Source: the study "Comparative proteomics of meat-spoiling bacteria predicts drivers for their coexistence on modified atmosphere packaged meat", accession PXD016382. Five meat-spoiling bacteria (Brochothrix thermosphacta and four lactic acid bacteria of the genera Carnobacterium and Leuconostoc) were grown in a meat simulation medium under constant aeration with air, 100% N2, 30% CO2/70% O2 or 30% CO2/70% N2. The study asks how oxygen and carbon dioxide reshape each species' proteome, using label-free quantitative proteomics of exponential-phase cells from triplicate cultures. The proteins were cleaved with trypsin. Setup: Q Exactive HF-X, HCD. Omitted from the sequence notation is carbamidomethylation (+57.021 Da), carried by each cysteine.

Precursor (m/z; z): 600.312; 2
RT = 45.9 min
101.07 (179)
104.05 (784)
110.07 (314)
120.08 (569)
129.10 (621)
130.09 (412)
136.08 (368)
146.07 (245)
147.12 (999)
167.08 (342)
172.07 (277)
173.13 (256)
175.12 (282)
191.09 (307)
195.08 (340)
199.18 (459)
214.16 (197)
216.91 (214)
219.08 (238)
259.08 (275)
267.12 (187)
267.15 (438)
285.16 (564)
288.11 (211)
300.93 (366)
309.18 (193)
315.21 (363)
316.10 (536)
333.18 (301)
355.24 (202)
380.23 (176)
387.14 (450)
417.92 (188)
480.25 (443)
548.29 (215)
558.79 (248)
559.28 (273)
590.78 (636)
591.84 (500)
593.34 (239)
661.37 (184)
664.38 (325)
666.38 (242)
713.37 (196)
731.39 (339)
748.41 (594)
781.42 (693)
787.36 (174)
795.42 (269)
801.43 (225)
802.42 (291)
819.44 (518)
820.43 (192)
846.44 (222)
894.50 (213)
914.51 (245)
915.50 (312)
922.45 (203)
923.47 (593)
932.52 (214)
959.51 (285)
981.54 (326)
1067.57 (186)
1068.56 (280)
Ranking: {"MSSLN[+0.9840]TFSAIK": "98%"}
Modifications: deamidation on N5
Chemical formula: C52H86N12O18S
Calculated mass: 1198.5904 Da
Intensity explained: 27%
Species: Carnobacterium divergens
Precursor neutral mass: 1198.609 Da
Peaks accounted for:
104.05,imm(M)
120.08,imm(F)
129.10,y1-H2O
130.09,y1-NH3
147.12,y1
191.09,a2
219.08,b2
288.11,b3-H2O
666.38,y6
781.42,y7
894.50,y8
981.54,y9
1068.56,y10